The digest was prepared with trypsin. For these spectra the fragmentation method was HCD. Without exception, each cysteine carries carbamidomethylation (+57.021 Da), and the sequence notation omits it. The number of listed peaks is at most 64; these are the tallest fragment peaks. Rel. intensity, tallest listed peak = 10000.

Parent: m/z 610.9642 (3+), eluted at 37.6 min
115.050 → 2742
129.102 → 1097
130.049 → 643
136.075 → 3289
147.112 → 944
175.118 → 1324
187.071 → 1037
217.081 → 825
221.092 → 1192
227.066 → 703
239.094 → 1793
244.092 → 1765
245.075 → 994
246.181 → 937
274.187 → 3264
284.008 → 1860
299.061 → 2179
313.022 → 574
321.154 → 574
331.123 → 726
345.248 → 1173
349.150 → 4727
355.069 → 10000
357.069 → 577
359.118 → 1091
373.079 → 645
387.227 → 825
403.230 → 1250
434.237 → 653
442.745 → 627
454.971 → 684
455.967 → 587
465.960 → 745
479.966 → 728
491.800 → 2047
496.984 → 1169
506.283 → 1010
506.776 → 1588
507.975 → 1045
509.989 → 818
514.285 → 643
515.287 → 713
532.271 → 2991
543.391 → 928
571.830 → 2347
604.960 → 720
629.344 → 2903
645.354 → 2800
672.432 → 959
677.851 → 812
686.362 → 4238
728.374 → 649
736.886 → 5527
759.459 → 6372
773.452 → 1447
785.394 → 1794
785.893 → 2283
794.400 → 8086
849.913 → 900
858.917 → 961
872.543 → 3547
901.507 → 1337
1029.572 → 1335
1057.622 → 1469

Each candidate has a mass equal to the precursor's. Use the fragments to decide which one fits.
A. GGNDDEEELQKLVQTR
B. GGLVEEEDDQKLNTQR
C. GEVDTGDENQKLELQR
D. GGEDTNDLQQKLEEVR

D, that is, GGEDTNDLQQKLEEVR. How many b and y ions does each candidate match? 4 for A, 4 for B, 2 for C and 19 for D.

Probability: 99%
Labelled peaks: y1 175.118, y2 274.187, y3 403.230, y4 532.271, y5 645.354, y6 773.452, y6++ 387.227, y7 901.507, y8 1029.572, y8++ 515.287, y9++ 571.830, y10++ 629.344, y11++ 686.362, y12++ 736.886, y13++ 794.400, y14++ 858.917, b2 115.050, b3 244.092, b4 359.118, y7-NH3++ 442.745, y8-H2O++ 506.283, y8-NH3++ 506.776, y11-NH3++ 677.851, y12-NH3++ 728.374, y13-H2O++ 785.394, y13-NH3++ 785.893, y14-H2O++ 849.913, a4 331.123, parent-H2O+++ 604.960, internal GE 187.071, internal DT 217.081, internal ED-H2O 227.066, internal ED 245.075